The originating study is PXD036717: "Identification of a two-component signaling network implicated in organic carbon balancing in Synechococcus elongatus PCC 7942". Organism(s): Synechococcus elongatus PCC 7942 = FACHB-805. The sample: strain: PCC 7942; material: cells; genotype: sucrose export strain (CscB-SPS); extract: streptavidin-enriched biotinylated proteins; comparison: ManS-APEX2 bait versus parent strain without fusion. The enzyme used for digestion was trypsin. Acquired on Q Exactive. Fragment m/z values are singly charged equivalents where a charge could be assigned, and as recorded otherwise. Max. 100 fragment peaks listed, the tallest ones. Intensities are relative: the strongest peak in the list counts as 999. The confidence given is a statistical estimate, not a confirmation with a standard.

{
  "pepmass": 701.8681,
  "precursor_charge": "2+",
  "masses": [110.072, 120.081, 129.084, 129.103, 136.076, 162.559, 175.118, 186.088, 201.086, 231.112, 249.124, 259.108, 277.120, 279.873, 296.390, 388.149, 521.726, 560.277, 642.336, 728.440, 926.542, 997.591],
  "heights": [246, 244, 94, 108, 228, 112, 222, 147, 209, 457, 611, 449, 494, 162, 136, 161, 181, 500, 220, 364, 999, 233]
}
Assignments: 120.08 imm. F, 175.12 y1, 201.09 int(EA), 249.12 a2, 259.11 b2-H2O, 277.12 b2, 388.15 b3-H2O, 728.44 y6, 926.54 y8, 997.59 y9
Ranked matches:
  EFEAPTPSLKQR (very likely)
Mods: none
Mass error: -2.6 ppm
Bonds covered: 5 of 11
Protein: Phycobiliprotein ApcE (apcE, P28035)
Species: Synechococcus sp.
Stretches of unproven order: E1-F2, P5-T6, P7-Q11